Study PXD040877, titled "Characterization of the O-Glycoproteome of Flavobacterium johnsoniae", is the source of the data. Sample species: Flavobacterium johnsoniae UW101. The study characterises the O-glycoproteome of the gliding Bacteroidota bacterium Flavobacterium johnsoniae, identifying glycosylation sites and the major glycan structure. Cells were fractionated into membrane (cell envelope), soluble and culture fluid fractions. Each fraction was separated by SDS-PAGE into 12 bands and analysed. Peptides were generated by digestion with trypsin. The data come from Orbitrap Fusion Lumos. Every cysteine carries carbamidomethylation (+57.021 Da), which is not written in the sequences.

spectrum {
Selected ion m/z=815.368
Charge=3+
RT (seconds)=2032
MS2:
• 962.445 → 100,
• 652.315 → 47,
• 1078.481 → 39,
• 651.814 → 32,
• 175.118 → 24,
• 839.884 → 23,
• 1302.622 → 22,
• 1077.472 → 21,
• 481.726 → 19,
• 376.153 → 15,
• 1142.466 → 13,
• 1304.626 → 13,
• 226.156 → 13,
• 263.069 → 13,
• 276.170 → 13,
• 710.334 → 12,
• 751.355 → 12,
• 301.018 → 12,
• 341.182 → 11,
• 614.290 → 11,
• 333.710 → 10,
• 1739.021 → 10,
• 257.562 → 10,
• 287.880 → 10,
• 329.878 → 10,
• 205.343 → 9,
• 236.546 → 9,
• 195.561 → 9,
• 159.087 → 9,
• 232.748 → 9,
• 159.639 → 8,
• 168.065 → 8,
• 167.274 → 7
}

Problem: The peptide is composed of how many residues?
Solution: It contains 19 residues.

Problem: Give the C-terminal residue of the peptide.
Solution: Residue: arginine (R).

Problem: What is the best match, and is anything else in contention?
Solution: M[+15.9949]DLDFKFNDPKDPNHFYER (99%)

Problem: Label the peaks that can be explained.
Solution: 175.118 = y1+, 226.156 = internal-PK, 263.069 = b2+, 276.170 = internal-FK, 341.182 = internal-DPK, 376.153 = b3+, 481.726 = y7++, 614.290 = y4+, 651.814 = y10++, 652.315 = y10++ 13C, 751.355 = y5+, 839.884 = y13++, 962.445 = y7+, 1077.472 = y8+, 1078.481 = b9-CH4SO+, 1142.466 = b9+, 1302.622 = y10+